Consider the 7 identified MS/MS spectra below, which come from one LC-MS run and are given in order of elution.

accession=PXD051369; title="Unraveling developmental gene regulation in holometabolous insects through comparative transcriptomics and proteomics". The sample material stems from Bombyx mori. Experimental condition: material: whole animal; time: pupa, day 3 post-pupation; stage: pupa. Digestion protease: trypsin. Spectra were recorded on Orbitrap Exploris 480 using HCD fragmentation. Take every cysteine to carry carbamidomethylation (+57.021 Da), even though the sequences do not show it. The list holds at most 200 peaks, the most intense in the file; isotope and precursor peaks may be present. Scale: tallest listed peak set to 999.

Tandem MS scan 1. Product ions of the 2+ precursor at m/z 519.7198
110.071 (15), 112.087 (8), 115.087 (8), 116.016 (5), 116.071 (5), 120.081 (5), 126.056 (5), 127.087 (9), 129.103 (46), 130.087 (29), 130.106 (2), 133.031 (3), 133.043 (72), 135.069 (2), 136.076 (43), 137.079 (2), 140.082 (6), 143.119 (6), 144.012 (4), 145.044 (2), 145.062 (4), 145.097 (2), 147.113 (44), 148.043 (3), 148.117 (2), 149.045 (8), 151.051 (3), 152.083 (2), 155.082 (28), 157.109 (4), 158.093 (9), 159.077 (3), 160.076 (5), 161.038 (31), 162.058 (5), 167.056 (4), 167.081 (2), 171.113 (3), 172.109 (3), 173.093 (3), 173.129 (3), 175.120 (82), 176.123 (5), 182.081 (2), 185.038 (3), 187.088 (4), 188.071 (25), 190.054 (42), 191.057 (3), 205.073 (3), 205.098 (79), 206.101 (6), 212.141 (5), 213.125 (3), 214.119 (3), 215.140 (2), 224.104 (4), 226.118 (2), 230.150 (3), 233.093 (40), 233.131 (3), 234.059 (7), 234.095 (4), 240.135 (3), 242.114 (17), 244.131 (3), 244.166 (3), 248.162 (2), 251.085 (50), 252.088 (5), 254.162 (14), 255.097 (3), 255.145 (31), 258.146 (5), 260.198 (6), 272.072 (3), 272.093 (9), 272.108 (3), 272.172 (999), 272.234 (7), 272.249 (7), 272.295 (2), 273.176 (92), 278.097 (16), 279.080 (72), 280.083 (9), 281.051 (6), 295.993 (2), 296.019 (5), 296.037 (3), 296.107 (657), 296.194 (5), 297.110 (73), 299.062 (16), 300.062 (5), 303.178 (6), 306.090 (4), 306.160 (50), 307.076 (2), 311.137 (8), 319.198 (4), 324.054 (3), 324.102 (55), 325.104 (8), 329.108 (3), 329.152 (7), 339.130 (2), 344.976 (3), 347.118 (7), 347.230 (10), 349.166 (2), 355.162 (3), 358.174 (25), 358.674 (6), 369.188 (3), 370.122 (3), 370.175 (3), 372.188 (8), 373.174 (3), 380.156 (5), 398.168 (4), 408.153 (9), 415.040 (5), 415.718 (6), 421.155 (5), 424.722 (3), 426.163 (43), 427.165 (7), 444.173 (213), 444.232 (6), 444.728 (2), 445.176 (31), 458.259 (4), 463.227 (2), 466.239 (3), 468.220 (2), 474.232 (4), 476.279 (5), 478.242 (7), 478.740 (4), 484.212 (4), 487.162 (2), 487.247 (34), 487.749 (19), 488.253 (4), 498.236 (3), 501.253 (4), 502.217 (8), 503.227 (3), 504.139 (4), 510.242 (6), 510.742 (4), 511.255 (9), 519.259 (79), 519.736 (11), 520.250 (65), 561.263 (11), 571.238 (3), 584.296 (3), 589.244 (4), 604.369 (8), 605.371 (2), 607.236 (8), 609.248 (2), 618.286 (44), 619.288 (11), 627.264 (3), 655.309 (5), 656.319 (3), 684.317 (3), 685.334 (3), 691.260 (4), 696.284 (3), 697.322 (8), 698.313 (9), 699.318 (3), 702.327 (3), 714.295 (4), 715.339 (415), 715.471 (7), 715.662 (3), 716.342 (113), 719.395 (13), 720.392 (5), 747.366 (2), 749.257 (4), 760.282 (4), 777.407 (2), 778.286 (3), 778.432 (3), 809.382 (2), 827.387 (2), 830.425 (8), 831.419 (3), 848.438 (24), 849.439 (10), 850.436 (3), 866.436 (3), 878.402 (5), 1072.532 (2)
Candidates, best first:
1) CYPGSSDPR	0.99
Marked peaks: imm. R-NH3 (112.087); int. PG-CO (127.087); a1 (133.043); imm. Y (136.076); imm. Y isotope (137.079); int. GS (145.062); int. PG (155.082); y1-H2O (157.109); y1-NH3 (158.093); y1 (175.120); y1 isotope (176.123); int. PGS-H2O (224.104); int. PGS (242.114); y2-H2O (254.162); y2-NH3 (255.145); y2 (272.172); a2 (296.107); a2 isotope (297.110); b2-H2O (306.090); b2 (324.102); b2 isotope (325.104); int. GSSD (347.118); y7-H2O^2+ (349.166); y7^2+ (358.174); y7^2+ isotope (358.674); y3-H2O (369.188); y3-NH3 (370.175); b3 (421.155); int. PGSSD (444.173); int. PGSSD isotope (445.176); y4 (474.232); y5 (561.263); y6 (618.286); y6 isotope (619.288); y7-H2O (697.322); y7-NH3 (698.313); y7-NH3 isotope (699.318); y7 (715.339); y7 isotope (716.342); b7-H2O (749.257); y8 (878.402)

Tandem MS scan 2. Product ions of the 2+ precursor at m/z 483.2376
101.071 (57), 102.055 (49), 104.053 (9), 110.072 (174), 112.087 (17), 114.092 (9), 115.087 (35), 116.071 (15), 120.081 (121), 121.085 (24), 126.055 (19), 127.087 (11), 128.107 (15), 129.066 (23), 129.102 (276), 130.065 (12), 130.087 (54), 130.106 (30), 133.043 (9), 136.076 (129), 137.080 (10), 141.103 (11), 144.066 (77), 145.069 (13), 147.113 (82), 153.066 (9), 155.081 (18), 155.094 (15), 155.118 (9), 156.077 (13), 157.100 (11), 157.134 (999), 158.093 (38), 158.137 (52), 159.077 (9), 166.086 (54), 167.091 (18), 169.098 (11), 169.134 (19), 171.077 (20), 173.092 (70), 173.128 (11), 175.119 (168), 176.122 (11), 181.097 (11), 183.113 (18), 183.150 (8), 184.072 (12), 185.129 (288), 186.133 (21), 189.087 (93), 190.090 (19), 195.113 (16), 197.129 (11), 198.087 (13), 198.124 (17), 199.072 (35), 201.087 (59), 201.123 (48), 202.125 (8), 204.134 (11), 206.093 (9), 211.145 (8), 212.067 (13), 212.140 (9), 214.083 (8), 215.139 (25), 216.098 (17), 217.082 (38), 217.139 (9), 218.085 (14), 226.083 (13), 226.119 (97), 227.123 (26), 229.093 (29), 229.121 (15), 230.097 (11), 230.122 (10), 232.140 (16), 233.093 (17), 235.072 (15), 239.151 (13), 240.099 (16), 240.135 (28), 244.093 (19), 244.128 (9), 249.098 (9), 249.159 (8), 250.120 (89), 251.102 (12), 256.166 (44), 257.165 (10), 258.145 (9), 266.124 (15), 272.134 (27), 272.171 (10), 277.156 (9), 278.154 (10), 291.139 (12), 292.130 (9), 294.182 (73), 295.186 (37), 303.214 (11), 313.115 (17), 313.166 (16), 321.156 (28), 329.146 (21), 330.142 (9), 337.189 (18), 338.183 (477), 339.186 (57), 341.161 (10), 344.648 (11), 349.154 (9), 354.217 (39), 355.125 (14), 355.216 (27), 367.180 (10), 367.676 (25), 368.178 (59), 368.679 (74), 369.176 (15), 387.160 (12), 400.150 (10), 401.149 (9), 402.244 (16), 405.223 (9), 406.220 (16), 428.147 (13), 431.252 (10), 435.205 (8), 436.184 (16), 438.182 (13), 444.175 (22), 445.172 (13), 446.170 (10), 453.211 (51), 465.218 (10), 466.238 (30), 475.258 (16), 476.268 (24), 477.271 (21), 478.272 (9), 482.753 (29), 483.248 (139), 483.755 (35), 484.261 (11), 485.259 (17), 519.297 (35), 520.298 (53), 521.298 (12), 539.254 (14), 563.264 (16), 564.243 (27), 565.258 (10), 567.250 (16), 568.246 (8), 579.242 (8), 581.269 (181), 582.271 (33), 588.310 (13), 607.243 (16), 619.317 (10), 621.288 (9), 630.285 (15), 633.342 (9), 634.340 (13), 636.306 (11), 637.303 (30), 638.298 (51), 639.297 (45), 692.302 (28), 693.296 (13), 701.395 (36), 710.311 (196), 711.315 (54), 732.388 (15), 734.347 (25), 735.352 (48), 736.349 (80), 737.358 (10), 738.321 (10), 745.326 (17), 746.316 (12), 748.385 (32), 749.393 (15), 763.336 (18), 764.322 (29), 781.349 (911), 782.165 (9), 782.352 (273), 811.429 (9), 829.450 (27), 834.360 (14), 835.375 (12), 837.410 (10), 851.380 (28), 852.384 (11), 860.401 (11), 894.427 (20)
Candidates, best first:
1) AIAEQDYR	0.99
Marked peaks: imm. Q (101.071); imm. E (102.055); imm. R-NH3 (112.087); imm. Y (136.076); imm. Y isotope (137.080); a2 (157.134); y1-NH3 (158.093); a2 isotope (158.137); int. AE-CO (173.092); y1 (175.119); y1 isotope (176.122); b2 (185.129); b2 isotope (186.133); int. AE (201.087); int. QD-CO (216.098); int. QD (244.093); b3 (256.166); y4^2+ (291.139); y2-NH3 (321.156); int. AEQ (329.146); y2 (338.183); y2 isotope (339.186); y3-NH3 (436.184); int. AEQD (444.175); y3 (453.211); y4-H2O (563.264); y4-NH3 (564.243); y4 (581.269); y4 isotope (582.271); y5-H2O (692.302); y5 (710.311); y5 isotope (711.315); y6-H2O (763.336); y6-NH3 (764.322); y6 (781.349); y6 isotope (782.352); y7 (894.427)

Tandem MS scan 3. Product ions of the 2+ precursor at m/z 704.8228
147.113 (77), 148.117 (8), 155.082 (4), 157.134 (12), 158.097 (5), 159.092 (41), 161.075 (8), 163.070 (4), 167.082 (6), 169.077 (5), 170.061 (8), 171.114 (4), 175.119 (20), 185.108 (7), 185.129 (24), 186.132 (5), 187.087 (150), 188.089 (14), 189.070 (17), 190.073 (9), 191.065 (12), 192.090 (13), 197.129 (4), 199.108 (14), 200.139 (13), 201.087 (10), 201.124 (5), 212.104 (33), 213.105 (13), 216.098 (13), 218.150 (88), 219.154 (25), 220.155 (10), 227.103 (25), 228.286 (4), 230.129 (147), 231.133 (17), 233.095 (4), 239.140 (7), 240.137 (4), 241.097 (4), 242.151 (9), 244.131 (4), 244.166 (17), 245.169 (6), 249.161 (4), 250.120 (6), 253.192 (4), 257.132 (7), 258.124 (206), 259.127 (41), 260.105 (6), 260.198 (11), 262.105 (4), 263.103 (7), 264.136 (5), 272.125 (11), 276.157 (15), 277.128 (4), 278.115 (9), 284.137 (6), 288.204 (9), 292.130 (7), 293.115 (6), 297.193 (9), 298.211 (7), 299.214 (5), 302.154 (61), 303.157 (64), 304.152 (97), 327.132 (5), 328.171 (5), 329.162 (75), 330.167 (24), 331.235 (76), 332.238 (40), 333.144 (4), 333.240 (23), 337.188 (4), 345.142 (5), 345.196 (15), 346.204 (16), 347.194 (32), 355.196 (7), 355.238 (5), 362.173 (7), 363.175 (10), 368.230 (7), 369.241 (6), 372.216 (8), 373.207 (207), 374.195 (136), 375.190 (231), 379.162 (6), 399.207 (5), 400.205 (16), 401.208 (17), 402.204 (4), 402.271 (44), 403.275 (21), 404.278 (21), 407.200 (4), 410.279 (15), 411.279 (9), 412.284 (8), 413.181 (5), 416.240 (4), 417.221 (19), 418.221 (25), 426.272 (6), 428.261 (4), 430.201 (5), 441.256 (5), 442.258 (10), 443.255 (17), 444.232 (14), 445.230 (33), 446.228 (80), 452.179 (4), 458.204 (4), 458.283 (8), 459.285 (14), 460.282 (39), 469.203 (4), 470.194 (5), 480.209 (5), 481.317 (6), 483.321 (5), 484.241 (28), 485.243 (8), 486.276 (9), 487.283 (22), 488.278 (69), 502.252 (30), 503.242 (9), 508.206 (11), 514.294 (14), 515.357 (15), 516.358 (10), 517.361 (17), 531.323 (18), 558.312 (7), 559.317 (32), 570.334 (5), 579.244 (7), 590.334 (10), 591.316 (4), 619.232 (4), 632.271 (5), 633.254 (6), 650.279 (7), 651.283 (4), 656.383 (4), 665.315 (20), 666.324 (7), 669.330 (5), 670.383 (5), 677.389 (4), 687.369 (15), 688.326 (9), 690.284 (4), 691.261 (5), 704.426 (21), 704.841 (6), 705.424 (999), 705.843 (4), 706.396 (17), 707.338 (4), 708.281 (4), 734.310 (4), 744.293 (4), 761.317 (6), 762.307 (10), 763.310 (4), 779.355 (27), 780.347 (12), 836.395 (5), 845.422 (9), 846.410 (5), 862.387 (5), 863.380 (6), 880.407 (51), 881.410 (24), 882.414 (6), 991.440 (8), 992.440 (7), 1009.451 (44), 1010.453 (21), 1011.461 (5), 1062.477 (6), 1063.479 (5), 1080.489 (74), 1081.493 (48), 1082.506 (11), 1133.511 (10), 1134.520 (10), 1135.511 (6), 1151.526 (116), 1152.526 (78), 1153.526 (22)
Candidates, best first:
1) AWAAETNYEPEK	0.99
Marked peaks: y1 (147.113); y1 isotope (148.117); imm. W (159.092); a2 (230.129); a2 isotope (231.133); b2 (258.124); b2 isotope (259.127); int. AAE (272.125); y2 (276.157); int. ETN-H2O (327.132); b3 (329.162); b3 isotope (330.167); int. ETN (345.142); y3-H2O (355.196); y3 (373.207); int. TNY (379.162); int. WAAE (458.204); y4-H2O (484.241); y4-H2O isotope (485.243); y4 (502.252); int. ETNY (508.206); y5 (665.315); y5 isotope (666.324); y6 (779.355); y7-H2O (862.387); y7-NH3 (863.380); y7 (880.407); y7 isotope (881.410); y7 2nd isotope (882.414); y8-H2O (991.440); y8-H2O isotope (992.440); y8 (1009.451); y8 isotope (1010.453); y8 2nd isotope (1011.461); y9-H2O (1062.477); y9-H2O isotope (1063.479); y9 (1080.489); y9 isotope (1081.493); y9 2nd isotope (1082.506); y10 (1151.526); y10 isotope (1152.526); y10 2nd isotope (1153.526)

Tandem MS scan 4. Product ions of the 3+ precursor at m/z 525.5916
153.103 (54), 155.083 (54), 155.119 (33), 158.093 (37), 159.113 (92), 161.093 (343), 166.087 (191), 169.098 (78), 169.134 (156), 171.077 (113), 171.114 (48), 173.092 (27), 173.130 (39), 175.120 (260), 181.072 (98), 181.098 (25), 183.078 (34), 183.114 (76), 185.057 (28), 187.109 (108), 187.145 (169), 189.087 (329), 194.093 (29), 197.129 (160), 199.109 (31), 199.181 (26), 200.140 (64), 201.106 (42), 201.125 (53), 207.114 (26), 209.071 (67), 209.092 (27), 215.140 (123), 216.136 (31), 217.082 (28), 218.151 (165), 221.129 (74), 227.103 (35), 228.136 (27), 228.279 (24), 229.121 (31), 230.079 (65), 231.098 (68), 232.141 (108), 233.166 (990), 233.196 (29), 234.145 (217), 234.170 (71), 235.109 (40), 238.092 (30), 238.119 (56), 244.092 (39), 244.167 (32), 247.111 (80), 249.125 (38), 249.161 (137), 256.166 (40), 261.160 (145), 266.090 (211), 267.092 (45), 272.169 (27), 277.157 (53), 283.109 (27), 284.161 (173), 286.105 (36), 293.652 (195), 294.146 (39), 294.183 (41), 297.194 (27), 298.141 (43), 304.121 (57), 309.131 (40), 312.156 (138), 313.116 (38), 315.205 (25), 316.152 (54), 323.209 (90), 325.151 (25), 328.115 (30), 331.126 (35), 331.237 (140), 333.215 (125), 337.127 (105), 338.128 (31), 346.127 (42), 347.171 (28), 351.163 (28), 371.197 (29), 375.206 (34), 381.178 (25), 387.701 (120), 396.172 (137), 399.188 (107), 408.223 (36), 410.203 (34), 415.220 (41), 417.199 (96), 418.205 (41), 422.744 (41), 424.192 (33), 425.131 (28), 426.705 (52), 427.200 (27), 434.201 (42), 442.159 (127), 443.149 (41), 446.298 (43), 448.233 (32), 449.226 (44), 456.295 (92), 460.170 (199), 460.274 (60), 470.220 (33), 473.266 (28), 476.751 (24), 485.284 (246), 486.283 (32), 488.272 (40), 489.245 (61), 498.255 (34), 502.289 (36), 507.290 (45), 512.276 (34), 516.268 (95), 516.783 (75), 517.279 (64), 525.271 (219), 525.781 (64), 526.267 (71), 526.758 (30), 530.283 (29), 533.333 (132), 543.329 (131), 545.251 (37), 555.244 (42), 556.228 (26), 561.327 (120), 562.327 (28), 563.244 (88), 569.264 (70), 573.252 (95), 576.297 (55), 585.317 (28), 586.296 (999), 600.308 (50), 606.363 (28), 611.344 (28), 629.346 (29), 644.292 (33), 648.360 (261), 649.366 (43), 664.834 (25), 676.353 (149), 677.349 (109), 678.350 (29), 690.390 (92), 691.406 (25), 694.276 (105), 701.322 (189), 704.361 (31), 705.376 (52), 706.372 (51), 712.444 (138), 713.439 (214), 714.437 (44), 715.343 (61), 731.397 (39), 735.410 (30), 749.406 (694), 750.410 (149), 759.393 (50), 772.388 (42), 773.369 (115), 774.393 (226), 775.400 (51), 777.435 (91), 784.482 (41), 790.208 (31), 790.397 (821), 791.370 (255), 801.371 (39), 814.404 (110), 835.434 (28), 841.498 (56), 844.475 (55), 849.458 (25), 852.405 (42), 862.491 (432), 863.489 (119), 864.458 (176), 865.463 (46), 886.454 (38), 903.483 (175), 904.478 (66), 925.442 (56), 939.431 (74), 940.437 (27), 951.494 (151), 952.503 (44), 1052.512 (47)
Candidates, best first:
1) VM[Oxidation]YLLSHDDPNVR	0.90
Marked peaks: y1-NH3 (158.093); y1 (175.120); b2-CH4SO (183.114); b2 (247.111); y7^2+ (426.705); y8^2+ (470.220); y4 (485.284); y4 isotope (486.283); y5 (600.308); y11^2+ (664.834); b6-H2O (705.376); y6 (715.343); y7 (852.405); y8 (939.431); y8 isotope (940.437); y9 (1052.512)

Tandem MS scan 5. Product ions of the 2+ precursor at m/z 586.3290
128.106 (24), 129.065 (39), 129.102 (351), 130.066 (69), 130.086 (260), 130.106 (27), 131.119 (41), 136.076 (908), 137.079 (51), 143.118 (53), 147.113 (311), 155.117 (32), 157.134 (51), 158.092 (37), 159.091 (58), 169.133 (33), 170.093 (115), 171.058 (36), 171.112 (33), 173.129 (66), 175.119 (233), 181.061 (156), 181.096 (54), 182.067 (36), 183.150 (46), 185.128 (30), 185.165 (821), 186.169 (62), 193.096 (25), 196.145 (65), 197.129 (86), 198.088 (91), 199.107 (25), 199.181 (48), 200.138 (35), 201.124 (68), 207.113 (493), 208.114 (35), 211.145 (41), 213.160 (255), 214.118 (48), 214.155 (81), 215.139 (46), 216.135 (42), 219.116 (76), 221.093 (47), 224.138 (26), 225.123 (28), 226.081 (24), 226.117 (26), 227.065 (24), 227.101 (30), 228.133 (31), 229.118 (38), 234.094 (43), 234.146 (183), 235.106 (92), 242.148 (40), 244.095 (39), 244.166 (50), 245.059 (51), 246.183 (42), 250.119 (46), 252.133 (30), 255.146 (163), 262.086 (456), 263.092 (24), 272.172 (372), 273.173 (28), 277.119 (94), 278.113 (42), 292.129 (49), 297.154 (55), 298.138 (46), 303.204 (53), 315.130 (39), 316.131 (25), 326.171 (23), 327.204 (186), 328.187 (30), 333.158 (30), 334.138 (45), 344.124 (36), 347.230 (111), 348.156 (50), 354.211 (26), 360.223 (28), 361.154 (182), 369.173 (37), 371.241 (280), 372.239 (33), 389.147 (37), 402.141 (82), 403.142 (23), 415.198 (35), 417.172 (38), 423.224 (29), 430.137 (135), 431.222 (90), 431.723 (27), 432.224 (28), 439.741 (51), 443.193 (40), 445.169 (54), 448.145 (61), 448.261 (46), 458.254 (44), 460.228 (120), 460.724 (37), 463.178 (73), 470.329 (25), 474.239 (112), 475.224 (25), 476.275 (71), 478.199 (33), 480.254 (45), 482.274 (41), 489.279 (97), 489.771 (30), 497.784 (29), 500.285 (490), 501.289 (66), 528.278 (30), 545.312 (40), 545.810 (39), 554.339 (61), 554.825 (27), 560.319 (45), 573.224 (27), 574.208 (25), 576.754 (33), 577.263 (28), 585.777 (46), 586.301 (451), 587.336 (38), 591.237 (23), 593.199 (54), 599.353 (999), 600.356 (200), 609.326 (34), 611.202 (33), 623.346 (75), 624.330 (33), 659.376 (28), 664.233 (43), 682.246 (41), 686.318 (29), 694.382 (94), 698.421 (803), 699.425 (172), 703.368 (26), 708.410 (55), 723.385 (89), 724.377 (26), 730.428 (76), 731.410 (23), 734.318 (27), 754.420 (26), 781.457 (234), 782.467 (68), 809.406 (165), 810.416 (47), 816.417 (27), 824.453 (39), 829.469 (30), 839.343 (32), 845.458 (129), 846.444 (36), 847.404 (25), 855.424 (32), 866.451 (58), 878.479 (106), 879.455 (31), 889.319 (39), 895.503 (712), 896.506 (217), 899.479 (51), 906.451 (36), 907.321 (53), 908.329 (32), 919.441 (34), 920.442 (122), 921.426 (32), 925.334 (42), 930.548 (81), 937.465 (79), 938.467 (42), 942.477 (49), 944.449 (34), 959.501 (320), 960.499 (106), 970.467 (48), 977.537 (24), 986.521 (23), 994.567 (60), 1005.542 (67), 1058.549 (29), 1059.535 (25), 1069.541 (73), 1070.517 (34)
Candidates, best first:
1) LVNM[Oxidation]VVEVPR	0.99
Marked peaks: y1-NH3 (158.092); y1 (175.119); a2 (185.165); a2 isotope (186.169); b2 (213.160); y2-NH3 (255.146); y2 (272.172); y2 isotope (273.173); int. EVP (326.171); b3 (327.204); int. VVE (328.187); y3-NH3 (354.211); int. VNM[Oxidation] (361.154); y3 (371.241); b4 (474.239); int. M[Oxidation]VVE (475.224); y8^2+ (480.254); y4-H2O (482.274); y4 (500.285); y4 isotope (501.289); y5 (599.353); y5 isotope (600.356); y6 (698.421); y6 isotope (699.425); y7-CH4SO (781.457); y7-CH4SO isotope (782.467); y7 (845.458); y8-CH4SO (895.503); y8-CH4SO isotope (896.506); y8-NH3 (942.477); y8 (959.501); y8 isotope (960.499); y9-CH4SO (994.567)

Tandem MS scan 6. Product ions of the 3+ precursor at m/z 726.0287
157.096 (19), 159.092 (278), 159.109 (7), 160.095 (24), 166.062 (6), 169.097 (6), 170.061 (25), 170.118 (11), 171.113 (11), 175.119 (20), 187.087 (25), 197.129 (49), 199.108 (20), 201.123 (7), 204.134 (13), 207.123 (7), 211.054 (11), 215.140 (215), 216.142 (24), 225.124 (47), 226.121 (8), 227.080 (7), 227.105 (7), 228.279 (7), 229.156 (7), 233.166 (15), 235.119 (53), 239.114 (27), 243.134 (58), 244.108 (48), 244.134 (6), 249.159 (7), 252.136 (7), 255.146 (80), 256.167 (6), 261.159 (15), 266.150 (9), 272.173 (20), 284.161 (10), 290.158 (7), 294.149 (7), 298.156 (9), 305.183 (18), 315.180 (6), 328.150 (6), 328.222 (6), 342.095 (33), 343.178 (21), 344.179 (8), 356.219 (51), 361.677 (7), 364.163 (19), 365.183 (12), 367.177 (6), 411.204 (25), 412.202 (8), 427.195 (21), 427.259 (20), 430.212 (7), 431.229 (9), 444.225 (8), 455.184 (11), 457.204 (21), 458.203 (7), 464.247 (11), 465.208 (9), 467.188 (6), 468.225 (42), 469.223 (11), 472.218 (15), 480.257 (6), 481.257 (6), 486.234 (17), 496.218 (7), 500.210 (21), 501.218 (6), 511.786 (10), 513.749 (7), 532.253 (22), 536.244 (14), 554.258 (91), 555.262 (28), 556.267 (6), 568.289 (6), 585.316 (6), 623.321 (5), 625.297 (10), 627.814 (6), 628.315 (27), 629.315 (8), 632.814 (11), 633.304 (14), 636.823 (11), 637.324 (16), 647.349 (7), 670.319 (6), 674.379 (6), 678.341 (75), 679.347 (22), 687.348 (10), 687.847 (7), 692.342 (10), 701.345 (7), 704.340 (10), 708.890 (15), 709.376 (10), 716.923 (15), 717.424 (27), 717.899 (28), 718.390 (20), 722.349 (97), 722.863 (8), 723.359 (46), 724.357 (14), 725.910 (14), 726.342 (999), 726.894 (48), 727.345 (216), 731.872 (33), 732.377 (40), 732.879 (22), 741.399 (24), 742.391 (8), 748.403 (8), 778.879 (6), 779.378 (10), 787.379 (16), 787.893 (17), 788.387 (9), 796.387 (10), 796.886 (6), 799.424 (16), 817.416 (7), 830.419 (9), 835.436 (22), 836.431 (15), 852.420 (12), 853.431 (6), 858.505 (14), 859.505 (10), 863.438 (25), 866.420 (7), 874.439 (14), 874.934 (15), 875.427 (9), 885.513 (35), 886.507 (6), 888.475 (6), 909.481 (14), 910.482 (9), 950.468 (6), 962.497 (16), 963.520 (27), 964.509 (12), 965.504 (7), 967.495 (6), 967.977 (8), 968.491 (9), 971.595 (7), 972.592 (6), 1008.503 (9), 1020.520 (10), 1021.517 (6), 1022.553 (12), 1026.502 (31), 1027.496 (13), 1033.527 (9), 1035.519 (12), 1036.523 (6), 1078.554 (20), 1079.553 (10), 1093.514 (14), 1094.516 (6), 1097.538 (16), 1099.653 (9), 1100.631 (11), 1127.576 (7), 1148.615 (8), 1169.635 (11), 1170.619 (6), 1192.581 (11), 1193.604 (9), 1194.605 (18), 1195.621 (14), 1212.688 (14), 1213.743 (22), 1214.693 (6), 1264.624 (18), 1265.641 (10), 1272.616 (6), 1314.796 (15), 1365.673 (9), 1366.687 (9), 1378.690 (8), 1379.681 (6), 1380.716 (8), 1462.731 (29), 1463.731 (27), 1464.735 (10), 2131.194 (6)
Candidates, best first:
1) EIWGVEPTWDKLPAPHETA	0.99
Marked peaks: int. GV (157.096); imm. W (159.092); imm. W isotope (160.095); int. PA (169.097); int. PT-CO (171.113); int. PT (199.108); int. PH-CO (207.123); a2 (215.140); a2 isotope (216.142); b2-H2O (225.124); int. EP (227.105); int. PH (235.119); b2 (243.134); int. WG (244.108); int. PAP (266.150); int. EPT (328.150); int. WGV (343.178); int. WGV isotope (344.179); y7^2+ (361.677); int. PHE (364.163); b3-H2O (411.204); int. WDK (430.212); y4 (457.204); y4 isotope (458.203); int. PHET (465.208); b4-H2O (468.225); int. WGVE (472.218); b4 (486.234); int. PAPHE (532.253); y5-H2O (536.244); y5 (554.258); y5 isotope (555.262); y5 2nd isotope (556.267); y6 (625.297); y11^2+ (632.814); int. PAPHET (633.304); y7-H2O (704.340); y7 (722.349); y13-H2O^2+ (722.863); y7 isotope (723.359); y7 2nd isotope (724.357); y13^2+ (731.872); y13^2+ isotope (732.377); y13^2+ 2nd isotope (732.879); y14-H2O^2+ (787.379); y14-NH3^2+ (787.893); y14-NH3^2+ isotope (788.387); y14^2+ (796.387); y14^2+ isotope (796.886); y8-H2O (817.416); y8 (835.436); y16^2+ (874.439); y16^2+ isotope (874.934); y9 (963.520); b18-NH3^2+ (1035.519); y10 (1078.554); y10 isotope (1079.553); y11 (1264.624); y12 (1365.673); y12 isotope (1366.687); y13 (1462.731); y13 isotope (1463.731); y13 2nd isotope (1464.735)

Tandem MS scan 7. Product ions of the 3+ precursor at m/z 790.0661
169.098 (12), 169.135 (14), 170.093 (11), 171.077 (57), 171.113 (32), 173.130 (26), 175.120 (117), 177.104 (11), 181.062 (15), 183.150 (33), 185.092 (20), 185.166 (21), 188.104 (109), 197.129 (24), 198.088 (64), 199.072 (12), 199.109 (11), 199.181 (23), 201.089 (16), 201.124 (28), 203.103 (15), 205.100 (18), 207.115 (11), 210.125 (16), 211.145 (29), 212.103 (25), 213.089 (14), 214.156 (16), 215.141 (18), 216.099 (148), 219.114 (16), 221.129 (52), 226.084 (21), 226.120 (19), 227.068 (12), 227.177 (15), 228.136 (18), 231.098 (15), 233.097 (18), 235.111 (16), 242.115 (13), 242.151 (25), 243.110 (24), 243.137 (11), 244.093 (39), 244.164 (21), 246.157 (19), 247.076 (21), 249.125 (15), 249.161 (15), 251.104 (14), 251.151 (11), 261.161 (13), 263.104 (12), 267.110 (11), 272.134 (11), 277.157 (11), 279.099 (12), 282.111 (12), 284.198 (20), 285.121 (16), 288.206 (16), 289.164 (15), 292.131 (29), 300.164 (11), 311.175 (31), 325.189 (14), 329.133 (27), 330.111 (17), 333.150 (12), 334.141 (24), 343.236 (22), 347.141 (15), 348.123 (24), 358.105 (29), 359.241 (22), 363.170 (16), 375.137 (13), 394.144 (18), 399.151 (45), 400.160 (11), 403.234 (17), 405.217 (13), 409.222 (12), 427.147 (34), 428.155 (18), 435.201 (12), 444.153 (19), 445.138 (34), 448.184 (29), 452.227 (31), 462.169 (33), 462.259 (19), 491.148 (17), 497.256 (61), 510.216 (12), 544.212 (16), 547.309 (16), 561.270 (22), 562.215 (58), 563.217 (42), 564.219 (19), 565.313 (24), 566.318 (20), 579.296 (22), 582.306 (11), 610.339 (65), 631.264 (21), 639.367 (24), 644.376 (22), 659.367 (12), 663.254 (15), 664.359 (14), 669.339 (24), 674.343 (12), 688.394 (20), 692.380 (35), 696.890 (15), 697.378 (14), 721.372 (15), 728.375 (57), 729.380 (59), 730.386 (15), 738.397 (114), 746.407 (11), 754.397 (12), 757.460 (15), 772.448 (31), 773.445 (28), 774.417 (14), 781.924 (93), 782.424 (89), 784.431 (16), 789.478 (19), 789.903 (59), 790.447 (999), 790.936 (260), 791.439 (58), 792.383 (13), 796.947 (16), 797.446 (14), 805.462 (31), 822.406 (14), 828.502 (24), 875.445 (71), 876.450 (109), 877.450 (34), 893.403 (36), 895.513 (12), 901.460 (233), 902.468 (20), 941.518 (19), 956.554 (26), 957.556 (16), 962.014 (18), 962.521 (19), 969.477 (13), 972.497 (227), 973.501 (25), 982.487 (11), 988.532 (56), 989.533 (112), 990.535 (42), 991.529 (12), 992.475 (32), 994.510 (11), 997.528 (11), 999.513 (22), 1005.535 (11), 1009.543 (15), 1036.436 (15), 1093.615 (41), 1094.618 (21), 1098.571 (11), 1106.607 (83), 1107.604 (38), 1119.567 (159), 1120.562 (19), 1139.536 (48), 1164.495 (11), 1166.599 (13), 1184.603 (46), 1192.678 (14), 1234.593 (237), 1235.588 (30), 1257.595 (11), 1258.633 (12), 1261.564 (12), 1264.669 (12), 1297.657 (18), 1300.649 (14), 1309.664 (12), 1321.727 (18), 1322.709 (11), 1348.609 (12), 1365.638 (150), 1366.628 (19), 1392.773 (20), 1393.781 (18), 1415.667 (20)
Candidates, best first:
1) QDMAGCLTVAEVHQALGLDALR	0.90
Marked peaks: y1 (175.120); a2 (216.099); b2-H2O (226.084); b2-NH3 (227.068); b2 (244.093); y2 (288.206); a3 (347.141); b3-NH3 (358.105); y3 (359.241); b3 (375.137); y10^2+ (547.309); y6 (644.376); y13^2+ (696.890); y7 (757.460); y15^2+ (796.947); y15^2+ isotope (797.446); y8 (828.502); y9 (956.554); y9 isotope (957.556); y18^2+ (962.014); y18^2+ isotope (962.521); y19-H2O^2+ (988.532); y19^2+ (997.528); y10 (1093.615); y10 isotope (1094.618); precursor^2+ (1184.603); y11 (1192.678); y12 (1321.727); y13 (1392.773); y13 isotope (1393.781)